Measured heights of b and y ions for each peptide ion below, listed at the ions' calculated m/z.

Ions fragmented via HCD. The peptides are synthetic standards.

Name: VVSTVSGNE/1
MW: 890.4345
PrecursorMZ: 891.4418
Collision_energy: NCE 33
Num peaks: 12
148.0604 3 y1+
199.1441 100 b2+
262.1034 22 y2+
286.1761 23 b3+
319.1248 8 y3+
387.2238 52 b4+
406.1569 30 y4+
486.2922 12 b5+
505.2253 10 y5+
573.3243 7 b6+
606.2729 3 y6+
693.3050 5 y7+

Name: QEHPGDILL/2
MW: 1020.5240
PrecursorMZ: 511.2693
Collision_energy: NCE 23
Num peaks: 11
132.1019 39 y1+
245.1860 24 y2+
332.6379 3 b6++
389.1799 28 b7++
395.1674 6 b3+
445.7220 28 b8++
627.3712 4 y6+
664.2686 9 b6+
764.4301 1 y7+
777.3526 100 b7+
890.4366 52 b8+

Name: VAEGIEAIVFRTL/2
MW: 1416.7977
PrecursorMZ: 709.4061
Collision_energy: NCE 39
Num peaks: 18
132.1019 3 y1+
171.1128 100 b2+
233.1496 6 y2+
300.1554 34 b3+
357.1768 23 b4+
389.2507 18 y3+
470.2609 5 b5+
536.3191 35 y4+
599.3035 2 b6+
635.3875 61 y5+
670.3406 2 b7+
748.4716 38 y6+
819.5087 62 y7+
948.5513 88 y8+
1061.6354 12 y9+
1118.6569 35 y10+
1247.6995 16 y11+
1318.7366 7 y12+

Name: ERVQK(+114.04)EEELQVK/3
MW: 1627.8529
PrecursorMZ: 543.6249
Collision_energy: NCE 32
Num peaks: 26
147.1128 27 y1+
246.1812 28 y2+
286.1510 19 b2+
374.2398 16 y3+
378.2116 8 b5++
385.2194 15 b3+
442.7329 5 b6++
487.3239 38 y4+
507.2542 9 b7++
513.2780 100 b4+
558.7984 12 y8++
571.7755 4 b8++
616.3665 49 y5+
628.3175 5 b9++
672.3619 1 y10++
692.3468 2 b10++
741.8810 2 b11++
745.4091 76 y6+
750.4125 2 y11++
755.4158 12 b5+
874.4517 43 y7+
884.4584 8 b6+
1013.5010 2 b7+
1116.5895 5 y8+
1142.5437 3 b8+
1255.6277 2 b9+

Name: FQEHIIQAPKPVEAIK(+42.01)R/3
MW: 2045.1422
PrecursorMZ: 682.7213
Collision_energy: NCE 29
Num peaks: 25
175.1190 11 y1+
276.1343 22 b2+
345.2245 3 y2+
405.1768 3 b3+
427.7584 25 y7++
458.3085 3 y3+
529.3456 9 y4+
540.3322 11 y9++
542.2358 12 b4+
575.8508 2 y10++
639.8801 7 y11++
655.3198 19 b5+
658.3882 21 y5+
696.4221 22 y12++
752.9641 16 y13++
757.4567 9 y6+
768.4039 8 b6+
821.4936 28 y14++
854.5094 100 y7+
886.0149 41 y15++
896.4625 11 b7+
967.4996 35 b8+
1079.6571 16 y9+
1150.6942 3 y10+
1192.6473 2 b10+